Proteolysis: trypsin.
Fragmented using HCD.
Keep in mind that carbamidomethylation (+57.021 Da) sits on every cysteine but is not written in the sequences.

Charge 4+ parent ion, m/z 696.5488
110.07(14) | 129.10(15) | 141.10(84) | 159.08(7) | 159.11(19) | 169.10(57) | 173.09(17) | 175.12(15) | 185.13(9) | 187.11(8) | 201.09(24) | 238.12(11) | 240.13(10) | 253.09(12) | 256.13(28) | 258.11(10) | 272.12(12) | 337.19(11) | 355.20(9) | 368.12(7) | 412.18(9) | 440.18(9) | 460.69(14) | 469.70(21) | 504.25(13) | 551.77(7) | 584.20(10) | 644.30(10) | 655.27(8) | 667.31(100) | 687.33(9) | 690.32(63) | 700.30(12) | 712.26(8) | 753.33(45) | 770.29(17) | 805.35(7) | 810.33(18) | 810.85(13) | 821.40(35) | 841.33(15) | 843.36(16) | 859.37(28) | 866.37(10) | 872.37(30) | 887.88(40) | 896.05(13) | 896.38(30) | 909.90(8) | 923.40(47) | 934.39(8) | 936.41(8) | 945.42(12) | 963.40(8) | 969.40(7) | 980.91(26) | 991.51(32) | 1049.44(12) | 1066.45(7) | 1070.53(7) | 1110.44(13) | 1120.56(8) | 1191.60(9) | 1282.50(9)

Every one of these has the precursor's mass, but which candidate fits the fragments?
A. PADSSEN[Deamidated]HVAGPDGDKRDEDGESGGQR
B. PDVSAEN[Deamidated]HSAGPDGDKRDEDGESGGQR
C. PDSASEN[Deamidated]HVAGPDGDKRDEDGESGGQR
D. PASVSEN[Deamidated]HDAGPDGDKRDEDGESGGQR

Choose D, PASVSEN[Deamidated]HDAGPDGDKRDEDGESGGQR.

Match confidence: almost certain, 99%
Peak labels: y1 175.12, y5 504.25, y7 690.32, y8 805.35, y9 934.39, y12²⁺ 667.31, y14²⁺ 753.33, y15²⁺ 810.85, y16²⁺ 859.37, y17²⁺ 887.88, y18²⁺ 923.40, y19²⁺ 980.91, y20²⁺ 1049.44, y23³⁺ 810.33, y24³⁺ 843.36, y25³⁺ 872.37, y26³⁺ 896.05, b2 169.10, b3 256.13, b4 355.20, b8²⁺ 412.18, b9²⁺ 469.70, b11 1066.45, b3-H2O 238.12, b4-H2O 337.19, b9-H2O²⁺ 460.69, a2 141.10, int. AS 159.08, int. SV-CO 159.11, int. SV 187.11, int. N[Deamidated]H 253.09, int. N[Deamidated]HD 368.12, H immonium 110.07, y26³⁺ M+1 896.38